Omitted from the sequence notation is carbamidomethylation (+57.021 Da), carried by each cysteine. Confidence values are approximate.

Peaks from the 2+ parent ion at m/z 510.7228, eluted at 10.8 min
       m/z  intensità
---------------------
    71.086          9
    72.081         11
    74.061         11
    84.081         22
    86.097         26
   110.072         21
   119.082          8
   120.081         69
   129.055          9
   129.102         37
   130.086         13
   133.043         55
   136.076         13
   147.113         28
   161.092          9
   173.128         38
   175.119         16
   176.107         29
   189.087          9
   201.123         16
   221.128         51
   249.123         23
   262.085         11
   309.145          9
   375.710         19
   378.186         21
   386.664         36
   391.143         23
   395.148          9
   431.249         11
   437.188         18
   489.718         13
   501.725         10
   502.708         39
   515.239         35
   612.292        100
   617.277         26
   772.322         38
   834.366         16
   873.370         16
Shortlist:
1) FTCPHCAK (prob. 99%)
Mods: only the fixed ones
Elemental formula: C43H65N13O12S2
Theoretical neutral mass: 1019.4317 Da
Backbone bonds with an ion: 5 of 7
Observed mass: 1019.431 Da
Residues whose order the peaks leave open: H5-A7
Peak labels:
147.113  y1
515.239  y4
612.292  y5
772.322  y6
386.664  y6(2+)
873.370  y7
437.188  y7(2+)
249.123  b2
129.102  y1-H2O
130.086  y1-NH3
201.123  y2-NH3
391.143  b3-H2O
221.128  a2
262.085  int TC
395.148  int CPH
74.061  imm(T)
84.081  imm(K-NH3)
110.072  imm(H)
120.081  imm(F)
133.043  imm(C(cam))

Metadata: The origin of the sample is Homo sapiens. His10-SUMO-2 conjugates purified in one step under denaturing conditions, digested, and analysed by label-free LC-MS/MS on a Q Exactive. Conditions of this sample: strain: U2OS; treatment: untreated; time: 0 h; extract: His10-SUMO-2 conjugate purification (denaturing). The proteins had been digested by trypsin. Fragmentation | HCD.